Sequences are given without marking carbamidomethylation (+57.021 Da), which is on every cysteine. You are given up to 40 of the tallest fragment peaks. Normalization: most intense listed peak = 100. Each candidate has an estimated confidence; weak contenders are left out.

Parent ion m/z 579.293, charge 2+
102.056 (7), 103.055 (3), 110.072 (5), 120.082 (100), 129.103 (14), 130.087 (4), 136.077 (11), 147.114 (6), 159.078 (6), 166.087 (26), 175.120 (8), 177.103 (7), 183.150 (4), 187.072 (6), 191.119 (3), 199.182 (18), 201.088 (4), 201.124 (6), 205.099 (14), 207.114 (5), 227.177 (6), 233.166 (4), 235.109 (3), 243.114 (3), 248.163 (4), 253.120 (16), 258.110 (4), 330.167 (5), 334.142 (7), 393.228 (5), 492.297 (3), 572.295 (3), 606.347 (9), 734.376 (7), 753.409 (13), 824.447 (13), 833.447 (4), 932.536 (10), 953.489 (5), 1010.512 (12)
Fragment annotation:
- 175.120: y(1) +R
- 393.228: y(3) +FA
- 492.297: y(4) +V
- 753.409: y(6) +FN
- 824.447: y(7) +A
- 953.489: y(8) +E
- 1010.512: y(9) +G
- 205.099: b(2) +FG
- 334.142: b(3) +E
- 177.103: a(2)
- 159.078: int(GE-CO)
- 187.072: int(GE)
- 201.088: int(EA)
- 258.110: int(GEA)
- 102.056: imm(E)
- 120.082: imm(F)
Match: FGEAFNVFAR (confidence 0.99)
Explained intensity: 54%; Bonds covered: 7 of 9; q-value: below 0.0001; Neutral mass: 1156.571 Da; Residues the ladder does not order: F5-N6, F8-A9

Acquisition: The material is from Candida albicans. Sample details: material: isolated mitochondria; extract: FASP trypsin digest. Proteins were cut into peptides with trypsin. Instrument: LTQ Orbitrap Elite; fragmentation: HCD.